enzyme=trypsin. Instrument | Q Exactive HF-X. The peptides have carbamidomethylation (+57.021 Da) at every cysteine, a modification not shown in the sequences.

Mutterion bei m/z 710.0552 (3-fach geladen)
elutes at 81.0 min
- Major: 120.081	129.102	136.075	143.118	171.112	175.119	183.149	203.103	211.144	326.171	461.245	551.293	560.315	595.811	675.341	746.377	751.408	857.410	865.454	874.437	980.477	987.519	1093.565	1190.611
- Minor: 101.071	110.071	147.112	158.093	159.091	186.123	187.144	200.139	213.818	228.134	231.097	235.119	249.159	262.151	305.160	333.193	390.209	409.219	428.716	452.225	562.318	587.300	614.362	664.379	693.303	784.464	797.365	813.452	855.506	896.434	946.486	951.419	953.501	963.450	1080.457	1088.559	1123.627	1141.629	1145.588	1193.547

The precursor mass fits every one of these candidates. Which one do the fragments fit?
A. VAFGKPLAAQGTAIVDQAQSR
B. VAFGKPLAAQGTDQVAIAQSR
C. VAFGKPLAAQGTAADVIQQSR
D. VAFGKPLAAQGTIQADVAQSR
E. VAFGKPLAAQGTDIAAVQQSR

VAFGKPLAAQGTIQADVAQSR, listed as D. How many b and y ions does each candidate match? 11 for A, 11 for B, 10 for C, 15 for D and 10 for E.

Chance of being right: 0.99
Assignments: immonium Q 101.071, immonium F 120.081, a2 143.118, y1-NH3 158.093, b2 171.112, y1 175.119, y2 262.151, internal FGK 333.193, y3 390.209, y8-H2O^2 428.716, y4 461.245, y5 560.315, b12-H2O^2 562.318, y6 675.341, y7 746.377, b8 784.464, b9 855.506, y8-NH3 857.410, y8 874.437, y9 987.519, y10 1088.559, b12-H2O 1123.627, b12 1141.629, y11 1145.588